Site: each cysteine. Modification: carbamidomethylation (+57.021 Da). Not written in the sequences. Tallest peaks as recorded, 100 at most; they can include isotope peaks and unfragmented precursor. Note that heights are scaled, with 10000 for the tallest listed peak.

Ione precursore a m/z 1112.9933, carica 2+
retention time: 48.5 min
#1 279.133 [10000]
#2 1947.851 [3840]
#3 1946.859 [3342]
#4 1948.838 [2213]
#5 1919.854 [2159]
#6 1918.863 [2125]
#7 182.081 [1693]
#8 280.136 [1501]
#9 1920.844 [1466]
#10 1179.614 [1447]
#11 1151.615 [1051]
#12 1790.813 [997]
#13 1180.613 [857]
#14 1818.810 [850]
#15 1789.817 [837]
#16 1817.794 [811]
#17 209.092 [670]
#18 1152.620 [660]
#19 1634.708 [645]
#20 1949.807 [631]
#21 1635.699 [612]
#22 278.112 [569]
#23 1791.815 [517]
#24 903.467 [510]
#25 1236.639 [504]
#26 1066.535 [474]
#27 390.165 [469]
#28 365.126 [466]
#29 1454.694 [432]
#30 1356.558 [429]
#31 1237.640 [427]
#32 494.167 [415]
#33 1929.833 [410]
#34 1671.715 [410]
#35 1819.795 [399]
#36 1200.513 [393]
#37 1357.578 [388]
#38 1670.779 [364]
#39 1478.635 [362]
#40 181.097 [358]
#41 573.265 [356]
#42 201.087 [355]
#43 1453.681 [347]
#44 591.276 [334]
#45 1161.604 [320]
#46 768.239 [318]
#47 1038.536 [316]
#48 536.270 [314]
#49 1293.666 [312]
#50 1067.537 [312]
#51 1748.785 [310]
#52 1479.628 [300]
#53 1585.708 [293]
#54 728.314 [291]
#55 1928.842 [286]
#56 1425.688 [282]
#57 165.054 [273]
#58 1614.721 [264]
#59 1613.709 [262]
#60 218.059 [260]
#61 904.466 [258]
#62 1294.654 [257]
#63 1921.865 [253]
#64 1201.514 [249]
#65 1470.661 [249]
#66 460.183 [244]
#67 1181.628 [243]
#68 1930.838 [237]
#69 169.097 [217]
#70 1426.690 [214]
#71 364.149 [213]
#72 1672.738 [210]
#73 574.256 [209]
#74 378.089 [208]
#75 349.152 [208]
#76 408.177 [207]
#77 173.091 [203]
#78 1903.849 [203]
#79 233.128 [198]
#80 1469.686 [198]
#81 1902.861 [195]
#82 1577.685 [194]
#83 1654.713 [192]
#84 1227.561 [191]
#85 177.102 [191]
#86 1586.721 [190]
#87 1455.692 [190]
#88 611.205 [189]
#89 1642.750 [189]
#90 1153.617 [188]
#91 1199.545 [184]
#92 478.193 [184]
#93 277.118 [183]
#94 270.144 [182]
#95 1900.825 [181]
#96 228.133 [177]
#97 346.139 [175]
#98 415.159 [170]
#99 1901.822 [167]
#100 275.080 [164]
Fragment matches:
ion	m/z
a2	173.091
y1	182.081
b2	201.087
GC internal	218.059
NL internal	228.133
GGC internal	275.080
FE internal	277.118
YN internal	278.112
y2	279.133
y2 M+1	280.136
b3-H2O	346.139
AYN internal	349.152
b3	364.149
CGF internal	365.126
GCC internal	378.089
y3-H2O	390.165
y3	408.177
b4-H2O	460.183
b4	478.193
CGFE internal	494.167
b5-H2O	573.265
b5-NH3	574.256
b5	591.276
b8	903.467
b8 M+1	904.466
a9	1038.536
b9	1066.535
b9 M+1	1067.537
a10	1151.615
a10 M+1	1152.620
a10 M+2	1153.617
b10-H2O	1161.604
b10	1179.614
b10 M+1	1180.613
b11	1236.639
b11 M+1	1237.640
b12	1293.666
a13	1425.688
a13 M+1	1426.690
b13	1453.681
b13 M+1	1454.694
b13 M+2	1455.692
y12	1478.635
y12 M+1	1479.628
y13	1577.685
b14	1613.709
b14 M+1	1614.721
y14	1634.708
y14 M+1	1635.699
a16	1789.817
a16 M+1	1790.813
a16 M+2	1791.815
b16	1817.794
b16 M+1	1818.810
a17	1918.863
a17 M+1	1919.854
a17 M+2	1920.844
b17-H2O	1928.842
b17-NH3	1929.833
b17-NH3 M+1	1930.838
b17	1946.859
b17 M+1	1947.851
b17 M+2	1948.838
Sequence: EAYNLGVRYIGGCCGFEPY 0.99
PTMs: only the fixed ones
Chemical formula: C99H141N25O30S2
Mass error: +0.1 ppm
Intensity explained: 83%
Cleavages seen: 16 of 18
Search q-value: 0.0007
Neutral mass: 2223.972 Da
Specificity: one end was not made by the enzyme
Stretches of unproven order: E1-A2, G15-F16

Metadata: Sample conditions: material: liver. Digestion of the proteins employed trypsin. Method used for fragmentation: HCD.